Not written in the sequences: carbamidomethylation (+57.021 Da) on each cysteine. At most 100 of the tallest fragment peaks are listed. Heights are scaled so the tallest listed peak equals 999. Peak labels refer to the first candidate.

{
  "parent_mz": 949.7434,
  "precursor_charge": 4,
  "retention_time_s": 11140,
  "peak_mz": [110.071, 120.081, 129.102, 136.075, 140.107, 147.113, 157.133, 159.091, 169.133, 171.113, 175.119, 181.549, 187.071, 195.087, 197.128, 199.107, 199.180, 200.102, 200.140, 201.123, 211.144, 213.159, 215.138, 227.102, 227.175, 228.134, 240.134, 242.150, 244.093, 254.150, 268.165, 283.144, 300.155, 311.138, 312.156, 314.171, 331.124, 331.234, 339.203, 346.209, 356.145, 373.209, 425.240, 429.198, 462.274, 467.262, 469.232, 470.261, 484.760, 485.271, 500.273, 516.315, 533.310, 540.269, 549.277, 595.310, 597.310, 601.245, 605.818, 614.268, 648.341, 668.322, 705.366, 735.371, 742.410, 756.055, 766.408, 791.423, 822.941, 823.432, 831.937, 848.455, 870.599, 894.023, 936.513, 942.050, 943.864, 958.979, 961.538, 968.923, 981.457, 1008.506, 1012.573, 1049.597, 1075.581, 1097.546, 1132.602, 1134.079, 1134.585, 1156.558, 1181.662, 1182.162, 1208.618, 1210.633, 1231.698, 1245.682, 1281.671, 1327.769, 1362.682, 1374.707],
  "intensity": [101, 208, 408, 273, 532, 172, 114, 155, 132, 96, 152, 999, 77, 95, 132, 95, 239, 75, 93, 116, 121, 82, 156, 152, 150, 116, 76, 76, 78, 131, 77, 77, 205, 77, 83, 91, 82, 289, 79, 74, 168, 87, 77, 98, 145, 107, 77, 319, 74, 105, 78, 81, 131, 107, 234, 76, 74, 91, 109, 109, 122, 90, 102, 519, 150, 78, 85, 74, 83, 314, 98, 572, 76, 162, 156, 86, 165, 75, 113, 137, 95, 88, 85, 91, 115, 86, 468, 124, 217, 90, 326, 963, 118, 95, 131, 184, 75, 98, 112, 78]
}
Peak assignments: y1-H2O (129.102); y1 (147.113); int TTP (300.155); int EIA (314.171); y2 (331.234); int PEE (356.145); int ATIS (373.209); int DK[+56.0262]E (429.198); y3 (462.274); int PEEI (469.232); b9(2+) (484.760); y4 (533.310); b10-H2O(2+) (540.269); b10(2+) (549.277); b11-NH3(2+) (597.310); b11(2+) (605.818); y5 (648.341); int PEEIAQ (668.322); b13(2+) (705.366); y6 (735.371); b7 (742.410); b16-H2O(2+) (831.937); y7 (848.455); y8 (961.538); y9 (1075.581); b10 (1097.546); y10 (1132.602); b11 (1210.633); y11 (1245.682); b12 (1281.671)
Proposed sequence: QSKPVTTPEEIAQVATISANGDK[+56.0262]EIGNIISDAMK[+56.0262]K
Estimated probability: 90%
Alternative assignments: none in contention
Elemental formula: C163H275N43O58S | Calculated monoisotopic mass: 3794.9612 Da | Mass error: -4.4 ppm | Matched intensity: 33% | Protein: 60 kDa heat shock protein, mitochondrial (HSPD1, P10809) | Protein positions: 158-192 | Organism: Homo sapiens | Residues the ladder does not order: Q1-T7, P8-E9, V14-E24

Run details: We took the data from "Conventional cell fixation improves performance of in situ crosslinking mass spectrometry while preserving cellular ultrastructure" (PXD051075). Species in the dataset: Escherichia coli and Homo sapiens. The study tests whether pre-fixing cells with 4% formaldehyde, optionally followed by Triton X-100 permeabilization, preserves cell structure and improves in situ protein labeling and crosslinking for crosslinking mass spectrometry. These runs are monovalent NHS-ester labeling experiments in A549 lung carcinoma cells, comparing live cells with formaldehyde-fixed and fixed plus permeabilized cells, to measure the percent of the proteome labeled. Protein digestion was performed with trypsin. MS2 spectra: HCD, acquired on Orbitrap Eclipse.